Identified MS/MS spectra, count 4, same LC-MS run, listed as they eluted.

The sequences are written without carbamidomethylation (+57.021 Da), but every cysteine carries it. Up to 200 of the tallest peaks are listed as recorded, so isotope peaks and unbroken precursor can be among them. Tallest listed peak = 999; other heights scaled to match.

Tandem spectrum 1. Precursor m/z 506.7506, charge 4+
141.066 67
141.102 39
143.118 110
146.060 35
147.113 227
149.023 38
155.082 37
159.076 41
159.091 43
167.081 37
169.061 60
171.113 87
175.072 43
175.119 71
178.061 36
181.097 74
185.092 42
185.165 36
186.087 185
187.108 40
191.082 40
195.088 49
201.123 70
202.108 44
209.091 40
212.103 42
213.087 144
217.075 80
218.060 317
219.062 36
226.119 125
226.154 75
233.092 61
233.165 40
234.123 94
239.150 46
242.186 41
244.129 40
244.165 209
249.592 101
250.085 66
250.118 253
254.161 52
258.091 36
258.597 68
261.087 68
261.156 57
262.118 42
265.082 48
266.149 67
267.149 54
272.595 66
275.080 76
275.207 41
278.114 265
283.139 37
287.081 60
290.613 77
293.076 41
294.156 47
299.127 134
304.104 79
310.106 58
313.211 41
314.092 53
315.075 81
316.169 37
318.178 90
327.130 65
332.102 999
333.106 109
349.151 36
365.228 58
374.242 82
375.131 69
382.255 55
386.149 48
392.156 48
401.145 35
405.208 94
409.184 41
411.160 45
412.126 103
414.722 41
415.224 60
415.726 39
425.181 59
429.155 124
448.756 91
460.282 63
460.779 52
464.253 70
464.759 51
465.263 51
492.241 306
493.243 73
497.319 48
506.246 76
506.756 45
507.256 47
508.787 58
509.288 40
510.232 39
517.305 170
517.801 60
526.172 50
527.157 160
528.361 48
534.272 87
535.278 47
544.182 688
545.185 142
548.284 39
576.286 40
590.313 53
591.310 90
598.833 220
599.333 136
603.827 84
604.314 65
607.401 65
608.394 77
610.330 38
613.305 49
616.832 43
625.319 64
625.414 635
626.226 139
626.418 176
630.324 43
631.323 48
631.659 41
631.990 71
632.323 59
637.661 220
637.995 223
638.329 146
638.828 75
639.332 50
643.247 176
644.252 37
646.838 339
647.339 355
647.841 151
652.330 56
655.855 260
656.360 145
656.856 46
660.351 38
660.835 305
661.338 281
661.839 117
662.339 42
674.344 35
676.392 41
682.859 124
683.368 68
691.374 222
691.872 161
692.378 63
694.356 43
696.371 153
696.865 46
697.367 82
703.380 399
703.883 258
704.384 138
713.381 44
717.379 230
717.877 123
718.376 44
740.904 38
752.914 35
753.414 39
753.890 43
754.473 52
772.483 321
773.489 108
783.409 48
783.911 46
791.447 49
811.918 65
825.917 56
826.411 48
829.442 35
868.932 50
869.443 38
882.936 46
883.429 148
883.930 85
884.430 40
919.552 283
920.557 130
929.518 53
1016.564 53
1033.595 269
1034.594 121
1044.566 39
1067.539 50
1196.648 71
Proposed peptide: CGNPDVANYNFFPRKPK (almost certain)
Modifications: only the fixed ones
Error: -0.1 ppm
Taxon: Homo sapiens
Matched peaks: 143.118: internal VA-CO; 147.113: y1; 171.113: internal VA; 185.092: internal PD-CO; 186.087: internal AN; 212.103: internal NP; 213.087: internal PD; 218.060: b2; 219.062: b2 iso1; 226.154: y2-H2O; 234.123: internal NF-CO; 244.165: y2; 250.118: internal NY-CO; 254.161: internal PR; 262.118: internal NF; 278.114: internal NY; 304.104: a3; 313.211: y5 2+; 314.092: b3-H2O; 315.075: b3-NH3; 327.130: internal NPD; 332.102: b3; 333.106: b3 iso1; 349.151: internal ANY; 382.255: internal PRK; 392.156: internal NYN; 409.184: internal NFF; 412.126: b4-NH3; 425.181: internal YNF; 429.155: b4; 460.282: y7 2+; 508.787: y8-NH3 2+; 509.288: y8-NH3 2+ iso1; 517.305: y8 2+; 526.172: b5-H2O; 527.157: b5-NH3; 528.361: y4; 544.182: b5; 545.185: b5 iso1; 598.833: y9 2+; 599.333: y9 2+ iso1; 608.394: y5-NH3; 625.414: y5; 626.226: b6-NH3; 626.418: y5 iso1; 643.247: b6; 644.252: b6 iso1; 647.339: y10-NH3 2+; 647.841: y10-NH3 2+ iso1; 655.855: y10 2+; 656.360: y10 2+ iso1; 656.856: y10 2+ iso2; 682.859: y11-NH3 2+; 691.374: y11 2+; 691.872: y11 2+ iso1; 692.378: y11 2+ iso2; 740.904: y12 2+; 772.483: y6; 773.489: y6 iso1; 919.552: y7; 920.557: y7 iso1; 1016.564: y8-NH3; 1033.595: y8; 1034.594: y8 iso1; 1196.648: y9

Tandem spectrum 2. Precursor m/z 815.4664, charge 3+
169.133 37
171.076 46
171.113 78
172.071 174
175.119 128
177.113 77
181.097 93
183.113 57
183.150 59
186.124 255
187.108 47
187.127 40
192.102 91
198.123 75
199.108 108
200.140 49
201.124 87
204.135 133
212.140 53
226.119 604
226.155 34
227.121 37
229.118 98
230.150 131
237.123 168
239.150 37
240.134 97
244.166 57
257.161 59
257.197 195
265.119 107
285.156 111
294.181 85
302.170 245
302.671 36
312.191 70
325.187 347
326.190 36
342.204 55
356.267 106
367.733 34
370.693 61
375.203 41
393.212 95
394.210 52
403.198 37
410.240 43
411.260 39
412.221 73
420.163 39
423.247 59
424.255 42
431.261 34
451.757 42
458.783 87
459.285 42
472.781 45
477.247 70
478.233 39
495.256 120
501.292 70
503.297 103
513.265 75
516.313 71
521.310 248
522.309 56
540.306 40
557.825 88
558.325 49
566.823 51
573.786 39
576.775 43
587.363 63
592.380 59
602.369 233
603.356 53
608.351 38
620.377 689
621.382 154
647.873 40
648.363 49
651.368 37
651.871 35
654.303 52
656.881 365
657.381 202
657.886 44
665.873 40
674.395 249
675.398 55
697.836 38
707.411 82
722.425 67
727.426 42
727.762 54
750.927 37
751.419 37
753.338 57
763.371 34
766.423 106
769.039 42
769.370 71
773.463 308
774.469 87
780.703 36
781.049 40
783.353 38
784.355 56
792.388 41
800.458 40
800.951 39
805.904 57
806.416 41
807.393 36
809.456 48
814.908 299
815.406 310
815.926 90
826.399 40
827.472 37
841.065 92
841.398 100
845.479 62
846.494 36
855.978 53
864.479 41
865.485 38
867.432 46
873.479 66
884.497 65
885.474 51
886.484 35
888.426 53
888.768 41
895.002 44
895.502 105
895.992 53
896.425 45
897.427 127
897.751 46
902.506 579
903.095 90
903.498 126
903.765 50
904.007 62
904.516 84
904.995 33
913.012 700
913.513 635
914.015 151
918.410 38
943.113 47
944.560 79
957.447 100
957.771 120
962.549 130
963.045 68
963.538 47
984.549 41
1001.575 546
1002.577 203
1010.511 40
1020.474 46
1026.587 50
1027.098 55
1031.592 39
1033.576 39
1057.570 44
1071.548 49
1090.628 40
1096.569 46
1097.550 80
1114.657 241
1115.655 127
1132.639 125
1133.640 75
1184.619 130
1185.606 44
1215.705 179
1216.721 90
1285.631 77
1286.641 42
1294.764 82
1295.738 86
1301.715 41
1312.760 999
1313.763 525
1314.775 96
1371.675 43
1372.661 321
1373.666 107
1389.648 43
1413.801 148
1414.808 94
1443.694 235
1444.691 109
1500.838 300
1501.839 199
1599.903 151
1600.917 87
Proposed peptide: YTKKVPQVSTPTLVEVSRNLGK (almost certain)
Modifications: none
Error: -1.0 ppm
Taxon: Homo sapiens
Matched peaks: 171.113: internal LG; 181.097: internal TP-H2O; 186.124: y2-H2O; 187.108: y2-NH3; 187.127: y2-H2O iso1; 198.123: internal PQ-CO; 199.108: internal TP; 201.124: internal VE-CO; 204.135: y2; 212.140: internal TK-H2O; 226.119: internal PQ; 227.121: internal PQ iso1; 229.118: internal VE; 230.150: internal TK; 237.123: a2; 257.197: internal KK; 265.119: b2; 285.156: internal NLG; 294.181: y5 2+; 312.191: internal PTL; 325.187: internal VPQ; 326.190: internal VPQ iso1; 342.204: internal LVE; 356.267: internal KKV; 375.203: b3-H2O; 393.212: b3; 411.260: internal PTLV; 412.221: internal PQVS; 423.247: b7 2+; 424.255: internal VPQV; 431.261: y4; 451.757: y8 2+; 472.781: b8 2+; 501.292: y9 2+; 503.297: b4-H2O; 513.265: internal PQVST; 521.310: b4; 522.309: b4 iso1; 540.306: internal PTLVE; 566.823: b10 2+; 587.363: y5; 592.380: a5; 602.369: b5-H2O; 603.356: b5-NH3; 608.351: y11 2+; 620.377: b5; 621.382: b5 iso1; 647.873: y12-H2O 2+; 648.363: y12-NH3 2+; 656.881: y12 2+; 657.381: y12 2+ iso1; 657.886: y12 2+ iso2; 665.873: b12 2+; 674.395: y6; 675.398: y6 iso1; 707.411: y13 2+; 727.426: y20 3+; 727.762: y20 3+ iso1; 750.927: y14 2+; 773.463: y7; 774.469: y7 iso1; 800.458: y15 2+; 809.456: precursor-H2O 3+; 827.472: b7-H2O; 845.479: b7; 855.978: y16-NH3 2+; 864.479: y16 2+; 884.497: y8-H2O; 885.474: y8-NH3; 886.484: y8-NH3 iso1; 902.506: y8; 913.012: y17 2+; 913.513: y17 2+ iso1; 914.015: y17 2+ iso2; 944.560: b8; 962.549: y18 2+; 963.045: y18 2+ iso1; 963.538: y18 2+ iso2; 984.549: y9-NH3; 1001.575: y9; 1002.577: y9 iso1; 1026.587: y19 2+; 1031.592: b9; 1114.657: y10; 1115.655: y10 iso1; 1132.639: b10; 1133.640: b10 iso1; 1215.705: y11; 1294.764: y12-H2O; 1295.738: y12-NH3; 1312.760: y12; 1313.763: y12 iso1; 1314.775: y12 iso2; 1413.801: y13; 1414.808: y13 iso1; 1500.838: y14; 1501.839: y14 iso1; 1599.903: y15; 1600.917: y15 iso1

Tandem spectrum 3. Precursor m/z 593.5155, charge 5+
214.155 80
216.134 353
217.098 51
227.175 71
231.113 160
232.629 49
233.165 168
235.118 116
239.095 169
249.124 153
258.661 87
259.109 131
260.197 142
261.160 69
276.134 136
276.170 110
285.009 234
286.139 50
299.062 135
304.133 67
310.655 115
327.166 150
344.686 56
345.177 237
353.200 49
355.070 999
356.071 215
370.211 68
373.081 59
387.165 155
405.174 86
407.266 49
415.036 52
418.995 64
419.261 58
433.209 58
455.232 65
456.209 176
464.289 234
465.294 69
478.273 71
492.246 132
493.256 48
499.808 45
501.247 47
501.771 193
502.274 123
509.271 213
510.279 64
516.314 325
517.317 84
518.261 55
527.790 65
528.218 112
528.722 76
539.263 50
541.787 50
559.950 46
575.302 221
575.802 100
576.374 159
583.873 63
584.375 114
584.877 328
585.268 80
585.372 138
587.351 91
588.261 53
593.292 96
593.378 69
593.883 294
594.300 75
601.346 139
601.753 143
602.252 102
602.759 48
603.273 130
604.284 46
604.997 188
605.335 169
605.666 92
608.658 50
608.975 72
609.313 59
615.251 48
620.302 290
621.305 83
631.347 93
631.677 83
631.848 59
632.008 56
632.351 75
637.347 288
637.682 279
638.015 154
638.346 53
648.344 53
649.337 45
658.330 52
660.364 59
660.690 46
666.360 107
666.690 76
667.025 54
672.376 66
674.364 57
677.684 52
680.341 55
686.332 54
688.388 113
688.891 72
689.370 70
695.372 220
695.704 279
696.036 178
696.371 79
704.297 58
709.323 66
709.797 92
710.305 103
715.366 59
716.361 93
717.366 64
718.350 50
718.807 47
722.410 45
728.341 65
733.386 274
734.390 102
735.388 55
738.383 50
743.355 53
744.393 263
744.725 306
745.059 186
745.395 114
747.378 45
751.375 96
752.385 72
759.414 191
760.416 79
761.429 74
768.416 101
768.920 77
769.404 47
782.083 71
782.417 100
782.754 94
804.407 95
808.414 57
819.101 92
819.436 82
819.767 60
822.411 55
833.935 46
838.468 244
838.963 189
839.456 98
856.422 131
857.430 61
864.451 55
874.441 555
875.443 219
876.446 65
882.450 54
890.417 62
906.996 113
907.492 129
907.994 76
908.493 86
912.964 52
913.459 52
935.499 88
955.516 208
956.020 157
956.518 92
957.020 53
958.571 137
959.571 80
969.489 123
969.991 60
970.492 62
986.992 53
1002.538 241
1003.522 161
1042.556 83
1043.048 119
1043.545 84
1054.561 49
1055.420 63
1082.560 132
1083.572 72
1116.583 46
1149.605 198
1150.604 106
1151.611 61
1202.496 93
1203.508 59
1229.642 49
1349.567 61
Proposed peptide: SKEFQLFSSPHGKDLLFKDSAHGFLK (almost certain)
Modifications: none
Error: +2.4 ppm
Taxon: Homo sapiens
Matched peaks: 216.134: b2; 227.175: internal LL; 233.165: internal LF-CO; 235.118: internal PH; 260.197: y2; 261.160: internal LF; 276.134: internal FQ; 276.170: internal FK; 310.655: b5 2+; 327.166: b3-H2O; 345.177: b3; 387.165: internal EFQ-H2O; 405.174: internal EFQ; 407.266: y3; 464.289: y4; 465.294: y4 iso1; 492.246: b4; 493.256: y9-NH3 2+; 501.771: y9 2+; 502.274: y9 2+ iso1; 518.261: internal EFQL; 575.302: y10 2+; 575.802: y10 2+ iso1; 601.346: y5; 603.273: b5-NH3; 604.997: y16 3+; 605.335: y16 3+ iso1; 605.666: y16 3+ iso2; 620.302: b5; 621.305: b5 iso1; 637.347: y17 3+; 637.682: y17 3+ iso1; 638.015: y17 3+ iso2; 638.346: y17 3+ iso3; 648.344: internal PHGKDL; 666.360: y18 3+; 666.690: y18 3+ iso1; 667.025: y18 3+ iso2; 672.376: y6; 688.388: y12 2+; 688.891: y12 2+ iso1; 695.372: y19 3+; 695.704: y19 3+ iso1; 696.036: y19 3+ iso2; 696.371: y19 3+ iso3; 716.361: b6-NH3; 717.366: b6-NH3 iso1; 733.386: b6; 734.390: b6 iso1; 735.388: b6 iso2; 744.393: y20 3+; 744.725: y20 3+ iso1; 745.059: y20 3+ iso2; 745.395: y20 3+ iso3; 759.414: y7; 760.416: y7 iso1; 782.083: y21 3+; 782.417: y21 3+ iso1; 782.754: y21 3+ iso2; 838.468: y15 2+; 838.963: y15 2+ iso1; 874.441: y8; 875.443: y8 iso1; 876.446: y8 iso2; 906.996: y16 2+; 907.492: y16 2+ iso1; 907.994: y16 2+ iso2; 908.493: y16 2+ iso3; 955.516: y17 2+; 956.020: y17 2+ iso1; 956.518: y17 2+ iso2; 957.020: y17 2+ iso3; 1002.538: y9; 1042.556: y19 2+; 1149.605: y10; 1150.604: y10 iso1; 1151.611: y10 iso2

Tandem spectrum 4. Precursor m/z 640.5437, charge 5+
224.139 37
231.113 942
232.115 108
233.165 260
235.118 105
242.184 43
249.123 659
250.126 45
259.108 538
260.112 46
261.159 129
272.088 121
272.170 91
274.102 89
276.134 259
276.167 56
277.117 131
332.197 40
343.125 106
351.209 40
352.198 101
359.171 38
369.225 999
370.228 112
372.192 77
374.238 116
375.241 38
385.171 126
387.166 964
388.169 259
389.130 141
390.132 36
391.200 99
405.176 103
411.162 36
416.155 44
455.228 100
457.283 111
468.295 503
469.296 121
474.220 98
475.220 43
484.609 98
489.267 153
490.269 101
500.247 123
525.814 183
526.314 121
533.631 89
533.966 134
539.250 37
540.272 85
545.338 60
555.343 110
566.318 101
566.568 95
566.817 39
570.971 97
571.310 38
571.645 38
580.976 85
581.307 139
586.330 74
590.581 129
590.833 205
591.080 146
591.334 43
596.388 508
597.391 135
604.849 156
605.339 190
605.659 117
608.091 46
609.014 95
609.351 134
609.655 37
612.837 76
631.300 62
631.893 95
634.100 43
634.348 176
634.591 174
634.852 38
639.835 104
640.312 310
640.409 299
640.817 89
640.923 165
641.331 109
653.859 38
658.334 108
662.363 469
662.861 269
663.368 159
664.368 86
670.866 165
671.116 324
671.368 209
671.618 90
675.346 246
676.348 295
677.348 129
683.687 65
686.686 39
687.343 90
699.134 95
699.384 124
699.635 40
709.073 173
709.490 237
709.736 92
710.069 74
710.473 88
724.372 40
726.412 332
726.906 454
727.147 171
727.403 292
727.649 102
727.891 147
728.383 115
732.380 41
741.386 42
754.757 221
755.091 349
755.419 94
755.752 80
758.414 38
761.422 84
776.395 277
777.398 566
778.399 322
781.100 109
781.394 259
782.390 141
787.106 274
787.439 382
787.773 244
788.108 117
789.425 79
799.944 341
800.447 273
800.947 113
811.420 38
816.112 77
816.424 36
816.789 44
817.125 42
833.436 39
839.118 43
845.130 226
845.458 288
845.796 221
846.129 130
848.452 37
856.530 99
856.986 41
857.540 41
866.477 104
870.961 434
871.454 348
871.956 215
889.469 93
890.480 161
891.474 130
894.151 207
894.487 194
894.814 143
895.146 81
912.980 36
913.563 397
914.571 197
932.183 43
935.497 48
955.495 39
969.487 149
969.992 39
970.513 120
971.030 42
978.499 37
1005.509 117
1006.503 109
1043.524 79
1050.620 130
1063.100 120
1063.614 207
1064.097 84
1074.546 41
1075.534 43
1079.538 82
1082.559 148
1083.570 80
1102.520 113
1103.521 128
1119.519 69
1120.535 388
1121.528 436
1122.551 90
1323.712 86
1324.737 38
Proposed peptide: EFQLFSSPHGKDLLFKDSAHGFLKVPPR with an M+1 precursor (highly likely)
Modifications: none
Taxon: Homo sapiens
Matched peaks: 233.165: internal LF-CO; 235.118: internal PH; 242.184: internal LK; 249.123: a2; 250.126: a2 iso1; 259.108: b2-H2O; 260.112: b2-H2O iso1; 261.159: internal LF; 272.170: y2; 274.102: internal DSA; 276.134: internal FQ; 277.117: b2; 352.198: y3-NH3; 369.225: y3; 370.228: y3 iso1; 387.166: b3-H2O; 388.169: b3-H2O iso1; 391.200: internal FKD; 405.176: b3; 411.162: internal DSAH; 457.283: y8 2+; 468.295: y4; 469.296: y4 iso1; 484.609: y13 3+; 500.247: b4-H2O; 525.814: y9 2+; 526.314: y9 2+ iso1; 533.631: y14 3+; 533.966: y14 3+ iso1; 596.388: y5; 597.391: y5 iso1; 604.849: y11 2+; 662.363: y12 2+; 662.861: y12 2+ iso1; 663.368: y12 2+ iso2; 709.073: y19 3+; 726.412: y13 2+; 754.757: y20 3+; 755.091: y20 3+ iso1; 755.419: y20 3+ iso2; 755.752: y20 3+ iso3; 781.394: b21 3+; 787.106: y21 3+; 787.439: y21 3+ iso1; 787.773: y21 3+ iso2; 788.108: y21 3+ iso3; 799.944: y14 2+; 800.447: y14 2+ iso1; 800.947: y14 2+ iso2; 816.112: y22 3+; 845.130: y23 3+; 845.458: y23 3+ iso1; 845.796: y23 3+ iso2; 846.129: y23 3+ iso3; 894.151: y24 3+; 894.487: y24 3+ iso1; 894.814: y24 3+ iso2; 895.146: y24 3+ iso3; 913.563: y8; 914.571: y8 iso1; 1050.620: y9; 1063.100: y19 2+; 1074.546: b19 2+; 1323.712: y12

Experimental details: The analysed material came from Homo sapiens. Sample details: strain: primary adipose-derived stem cells; medium: StemPro E8 serum- and albumin-free medium; time: 24 h preconditioning; method: nanoUPLC C18 reversed phase, Q Exactive Plus, positive mode, label-free. Enzyme: trypsin. The fragmentation method was HCD.